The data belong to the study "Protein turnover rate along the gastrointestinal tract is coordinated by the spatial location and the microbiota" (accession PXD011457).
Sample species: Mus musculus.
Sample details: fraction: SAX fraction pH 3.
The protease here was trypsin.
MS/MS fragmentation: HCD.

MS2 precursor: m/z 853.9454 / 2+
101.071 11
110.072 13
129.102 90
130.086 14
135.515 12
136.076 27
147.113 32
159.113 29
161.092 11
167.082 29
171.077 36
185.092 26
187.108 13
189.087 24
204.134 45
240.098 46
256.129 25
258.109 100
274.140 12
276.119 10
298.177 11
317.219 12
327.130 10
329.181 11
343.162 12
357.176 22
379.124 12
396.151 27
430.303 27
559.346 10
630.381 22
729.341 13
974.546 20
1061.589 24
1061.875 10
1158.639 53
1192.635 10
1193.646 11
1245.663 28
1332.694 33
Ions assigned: 147.113 y1 +K, 204.134 y2 +G, 317.219 y3 +L, 430.303 y4 +L, 559.346 y5 +E, 630.381 y6 +A, 974.546 y10, 1061.589 y11 +S, 1158.639 y12 +P, 1245.663 y13 +S, 1332.694 y14 +S, 189.087 b2 +TS, 276.119 b3 +S, 129.102 y1-H2O, 130.086 y1-NH3, 187.108 y2-NH3, 171.077 b2-H2O, 258.109 b3-H2O, 357.176 b4-H2O, 161.092 a2, 167.082 int. SP-H2O, 185.092 int. SP, 256.129 int. SSV-H2O, 274.140 int. SSV, 329.181 int. GSLA
Suggested sequence: TSSVSSPSSGSLAELLGK (high)
Modified residues: none
Theoretical neutral mass: 1705.8734 Da
Share of listed intensity explained: 74%
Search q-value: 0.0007
Protein match: FAST kinase domain-containing protein 4 (Tbrg4, Q91YM4)
Residues whose order the peaks leave open: T1-S2, S9-L12